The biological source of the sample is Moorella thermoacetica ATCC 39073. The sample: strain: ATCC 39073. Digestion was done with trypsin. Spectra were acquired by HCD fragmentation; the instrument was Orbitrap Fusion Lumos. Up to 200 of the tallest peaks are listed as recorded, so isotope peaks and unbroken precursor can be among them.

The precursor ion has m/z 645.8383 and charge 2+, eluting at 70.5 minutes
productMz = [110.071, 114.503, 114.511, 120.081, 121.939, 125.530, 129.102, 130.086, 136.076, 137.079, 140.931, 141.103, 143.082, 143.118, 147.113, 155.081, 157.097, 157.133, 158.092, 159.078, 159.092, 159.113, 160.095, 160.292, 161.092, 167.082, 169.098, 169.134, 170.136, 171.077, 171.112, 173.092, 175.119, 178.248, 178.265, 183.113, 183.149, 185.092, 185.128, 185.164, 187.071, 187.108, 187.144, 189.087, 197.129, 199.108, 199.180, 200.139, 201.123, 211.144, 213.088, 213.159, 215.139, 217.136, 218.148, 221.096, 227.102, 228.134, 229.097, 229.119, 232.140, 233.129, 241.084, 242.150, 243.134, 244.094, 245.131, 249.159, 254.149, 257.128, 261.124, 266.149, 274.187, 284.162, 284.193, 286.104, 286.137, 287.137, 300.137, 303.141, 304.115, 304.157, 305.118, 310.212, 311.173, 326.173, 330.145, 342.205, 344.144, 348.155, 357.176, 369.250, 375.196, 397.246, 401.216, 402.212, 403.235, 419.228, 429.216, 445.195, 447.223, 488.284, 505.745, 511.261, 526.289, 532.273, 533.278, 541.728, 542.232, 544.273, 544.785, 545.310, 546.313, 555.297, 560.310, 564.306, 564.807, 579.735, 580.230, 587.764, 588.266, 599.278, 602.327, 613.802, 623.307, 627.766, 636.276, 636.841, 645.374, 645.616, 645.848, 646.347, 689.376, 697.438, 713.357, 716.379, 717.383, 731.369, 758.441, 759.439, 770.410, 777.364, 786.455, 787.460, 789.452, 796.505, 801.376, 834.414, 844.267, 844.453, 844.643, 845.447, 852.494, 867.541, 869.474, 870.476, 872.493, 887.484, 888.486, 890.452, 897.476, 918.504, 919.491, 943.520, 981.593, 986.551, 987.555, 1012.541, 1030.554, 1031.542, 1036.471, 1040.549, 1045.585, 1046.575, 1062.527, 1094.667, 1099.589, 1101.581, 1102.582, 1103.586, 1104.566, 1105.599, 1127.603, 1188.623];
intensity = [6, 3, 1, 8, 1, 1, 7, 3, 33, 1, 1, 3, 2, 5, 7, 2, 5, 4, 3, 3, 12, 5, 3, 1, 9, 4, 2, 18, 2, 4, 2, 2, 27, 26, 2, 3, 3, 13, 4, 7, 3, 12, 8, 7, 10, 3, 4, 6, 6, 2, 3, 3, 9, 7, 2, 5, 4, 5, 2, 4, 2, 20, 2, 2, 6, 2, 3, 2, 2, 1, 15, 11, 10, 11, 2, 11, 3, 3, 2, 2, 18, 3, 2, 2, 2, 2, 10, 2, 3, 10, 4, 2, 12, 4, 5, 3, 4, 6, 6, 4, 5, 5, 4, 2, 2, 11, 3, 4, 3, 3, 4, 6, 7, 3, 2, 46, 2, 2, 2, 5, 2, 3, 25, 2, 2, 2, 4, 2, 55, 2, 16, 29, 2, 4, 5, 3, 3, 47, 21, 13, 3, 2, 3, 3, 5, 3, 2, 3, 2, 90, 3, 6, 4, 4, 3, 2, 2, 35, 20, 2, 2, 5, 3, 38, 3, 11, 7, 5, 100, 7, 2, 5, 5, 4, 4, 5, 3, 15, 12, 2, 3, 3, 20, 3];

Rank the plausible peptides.
1. YPSVLENLAER | very strong

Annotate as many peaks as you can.
y9 = 1030.554, y7 = 844.453, y6 = 731.369, y10^2+ = 564.306, y8 = 943.520, imm. Y = 136.076, y1 = 175.119, y5 = 602.327, a2 = 233.129, y10 = 1127.603, b2 = 261.124, int(PS) = 185.092, y3 = 375.196, int(SV) = 187.108, int(PSV) = 284.162, int(PSV-H2O) = 266.149, b3 = 348.155, b3-H2O = 330.145, int(LE-CO) = 215.139, int(VL-CO) = 185.164, b4-H2O = 429.216, int(LE) = 243.134, a4 = 419.228, int(NL-CO) = 200.139, int(NL) = 228.134, b4 = 447.223, int(SV-CO) = 159.113, int(PS-CO) = 157.097, y9-H2O = 1012.541, y4 = 488.284, y6-H2O = 713.357, int(LA-CO) = 157.133, int(LA) = 185.128, int(LEN) = 357.176, int(PS-H2O) = 167.082, int(PSVL) = 397.246, int(VL) = 213.159, y1-NH3 = 158.092, y2-NH3 = 287.137, y10-H2O^2+ = 555.297, int(PSVLE) = 526.289, y10^2+ isotope = 564.807, b5 = 560.310, int(SV-H2O) = 169.098, int(EN) = 244.094, int(VLE) = 342.205, imm. Y isotope = 137.079
Another precursor seems to contribute: TSDVELLEEVR (2+), giving b2 = 189.087, y2 = 274.187, b3 = 304.115, y4 = 532.273, y6 = 758.441, y7 = 887.484, y8 = 986.551, y9 = 1101.581